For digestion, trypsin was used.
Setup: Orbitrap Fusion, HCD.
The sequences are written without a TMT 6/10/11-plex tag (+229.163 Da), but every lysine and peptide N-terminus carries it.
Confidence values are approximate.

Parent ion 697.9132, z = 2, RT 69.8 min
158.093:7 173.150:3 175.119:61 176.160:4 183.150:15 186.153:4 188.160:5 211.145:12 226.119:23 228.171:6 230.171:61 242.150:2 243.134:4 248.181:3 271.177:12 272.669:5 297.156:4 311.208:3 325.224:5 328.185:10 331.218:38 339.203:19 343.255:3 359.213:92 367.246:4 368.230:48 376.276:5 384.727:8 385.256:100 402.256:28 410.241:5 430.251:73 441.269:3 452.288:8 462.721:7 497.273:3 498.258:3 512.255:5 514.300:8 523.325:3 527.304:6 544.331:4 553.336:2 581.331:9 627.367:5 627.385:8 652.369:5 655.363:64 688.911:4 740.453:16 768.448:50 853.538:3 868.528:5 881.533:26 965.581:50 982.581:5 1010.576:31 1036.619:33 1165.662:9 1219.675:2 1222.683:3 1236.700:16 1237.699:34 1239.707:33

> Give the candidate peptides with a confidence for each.
1. EAPQILEPLR, 99%

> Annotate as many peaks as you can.
175.119 -> y1, 385.256 -> y3, 514.300 -> y4, 627.385 -> y5, 868.528 -> y7, 965.581 -> y8, 1036.619 -> y9, 359.213 -> b1, 430.251 -> b2, 527.304 -> b3, 655.363 -> b4, 768.448 -> b5, 881.533 -> b6, 1010.576 -> b7, 158.093 -> y1-NH3, 271.177 -> y2-NH3, 367.246 -> y3-H2O, 368.230 -> y3-NH3, 497.273 -> y4-NH3, 331.218 -> a1, 402.256 -> a2, 627.367 -> a4, 740.453 -> a5, 853.538 -> a6, 982.581 -> a7, 688.911 -> precursor-H2O 2+, 183.150 -> int. PL-CO, 211.145 -> int. PL, 226.119 -> int. PQ, 242.150 -> int. QI, 243.134 -> int. LE, 297.156 -> int. APQ, 339.203 -> int. PQI, 410.241 -> int. APQI, 452.288 -> int. PQIL, 581.331 -> int. PQILE, 230.171 -> intact tag